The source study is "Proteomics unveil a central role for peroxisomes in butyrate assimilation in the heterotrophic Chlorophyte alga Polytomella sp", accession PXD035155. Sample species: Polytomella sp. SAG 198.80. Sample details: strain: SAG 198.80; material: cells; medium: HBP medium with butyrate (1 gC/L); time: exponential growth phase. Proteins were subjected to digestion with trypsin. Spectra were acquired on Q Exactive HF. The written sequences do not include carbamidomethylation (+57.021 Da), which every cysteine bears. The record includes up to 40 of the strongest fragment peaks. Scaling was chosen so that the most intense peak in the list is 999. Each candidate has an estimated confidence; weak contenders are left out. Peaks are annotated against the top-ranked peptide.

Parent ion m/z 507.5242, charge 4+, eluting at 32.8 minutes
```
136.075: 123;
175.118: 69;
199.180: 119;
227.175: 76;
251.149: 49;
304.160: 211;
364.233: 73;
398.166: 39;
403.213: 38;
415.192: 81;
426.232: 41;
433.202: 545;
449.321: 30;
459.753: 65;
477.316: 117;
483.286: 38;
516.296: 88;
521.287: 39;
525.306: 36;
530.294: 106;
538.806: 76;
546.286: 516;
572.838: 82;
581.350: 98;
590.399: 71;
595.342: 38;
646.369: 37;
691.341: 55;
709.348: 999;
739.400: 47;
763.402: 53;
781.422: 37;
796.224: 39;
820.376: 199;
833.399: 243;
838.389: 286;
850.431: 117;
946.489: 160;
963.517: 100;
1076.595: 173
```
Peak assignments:
* 136.075 = Y immonium
* 175.118 = y1
* 199.180 = a2
* 227.175 = b2
* 251.149 = int LH
* 304.160 = y2
* 364.233 = int ILH
* 415.192 = y3-H2O
* 433.202 = y3
* 449.321 = a4
* 477.316 = b4
* 530.294 = b9-NH3++
* 538.806 = b9++
* 546.286 = y4
* 590.399 = b5
* 595.342 = b10++
* 691.341 = y5-H2O
* 709.348 = y5
* 820.376 = y6-H2O
* 838.389 = y6
* 1076.595 = b9
Possible peptides:
* IILHLKDDQLEYLEER (0.99)
Mods: none
Chemical formula: C91H147N23O29
Calculated mass: 2026.0735 Da
Matched intensity: 74%
Backbone bonds with an ion: 10 of 15
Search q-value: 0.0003
Protein match: Histidine kinase/HSP90-like ATPase domain-containing protein (PPAR00522_LOCUS4346, A0A7S0UNZ3)
Location: 174-189
Residues the ladder does not order: L3-H4, K6-Q9